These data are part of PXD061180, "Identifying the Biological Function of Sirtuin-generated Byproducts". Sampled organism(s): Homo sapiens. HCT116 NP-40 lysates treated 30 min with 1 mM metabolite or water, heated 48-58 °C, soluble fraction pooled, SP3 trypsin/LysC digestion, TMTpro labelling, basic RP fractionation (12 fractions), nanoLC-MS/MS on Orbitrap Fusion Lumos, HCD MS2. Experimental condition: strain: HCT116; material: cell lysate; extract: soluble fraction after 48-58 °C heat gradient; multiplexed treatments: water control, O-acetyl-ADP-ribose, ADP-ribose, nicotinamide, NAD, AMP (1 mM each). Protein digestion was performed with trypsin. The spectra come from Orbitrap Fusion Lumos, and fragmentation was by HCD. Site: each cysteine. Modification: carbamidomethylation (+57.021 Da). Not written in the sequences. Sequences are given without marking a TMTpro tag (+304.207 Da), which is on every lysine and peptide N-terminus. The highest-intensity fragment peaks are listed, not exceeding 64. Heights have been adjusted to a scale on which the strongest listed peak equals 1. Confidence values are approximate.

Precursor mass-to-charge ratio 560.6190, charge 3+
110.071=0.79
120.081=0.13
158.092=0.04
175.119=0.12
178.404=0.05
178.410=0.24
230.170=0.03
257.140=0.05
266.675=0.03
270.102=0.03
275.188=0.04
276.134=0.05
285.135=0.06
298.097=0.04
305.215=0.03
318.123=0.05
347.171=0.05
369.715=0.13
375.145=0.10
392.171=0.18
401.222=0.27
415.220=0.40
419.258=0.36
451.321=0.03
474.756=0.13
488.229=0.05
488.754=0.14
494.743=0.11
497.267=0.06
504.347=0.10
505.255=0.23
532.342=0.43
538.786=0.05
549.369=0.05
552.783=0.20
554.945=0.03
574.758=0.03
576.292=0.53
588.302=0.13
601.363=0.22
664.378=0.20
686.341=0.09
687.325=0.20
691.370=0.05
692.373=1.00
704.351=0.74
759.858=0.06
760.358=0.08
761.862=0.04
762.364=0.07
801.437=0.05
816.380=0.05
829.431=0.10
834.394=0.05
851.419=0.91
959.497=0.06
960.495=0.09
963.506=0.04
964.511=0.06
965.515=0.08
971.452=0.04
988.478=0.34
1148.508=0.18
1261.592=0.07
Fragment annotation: y1 +R at 175.119, y3 +GC at 392.171, y4 +L at 505.255, y5 +A at 576.292, y6 +Q at 704.351, y7 +F at 851.419, y8 +H at 988.478, y8++ at 494.743, y9 +C at 1148.508, y9++ at 574.758, y10 +L at 1261.592, b1 +N at 419.258, b2 +L at 532.342, b3 +C at 692.373, b4 +H at 829.431, b4++ at 415.220, b5++ +F at 488.754, b6++ +Q at 552.783, b7++ +A at 588.302, y1-NH3 at 158.092, y2-NH3 at 318.123, y3-NH3 at 375.145, y4-NH3 at 488.229, y6-NH3 at 687.325, y7-NH3 at 834.394, y8-NH3 at 971.452, a2 at 504.347, a3 at 664.378, a4 at 801.437, precursor-NH3+++ at 554.945, internal HF-CO at 257.140, internal CH-CO at 270.102, internal FQ at 276.134, internal HF at 285.135, internal CH at 298.097, internal FQA at 347.171, imm(H) at 110.071, imm(F) at 120.081, whole tag at 305.215
Proposed peptides:
* NLCHFQALGCR, probability 99%
Modified residues: only the fixed ones; Elemental formula: C65[13C]7H115N21[15N]2O19S2; Calculated monoisotopic mass: 1678.8357 Da; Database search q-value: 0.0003; Source protein: Pyrroline-5-carboxylate reductase 3 (PYCR3, Q53H96); Protein's organism: Homo sapiens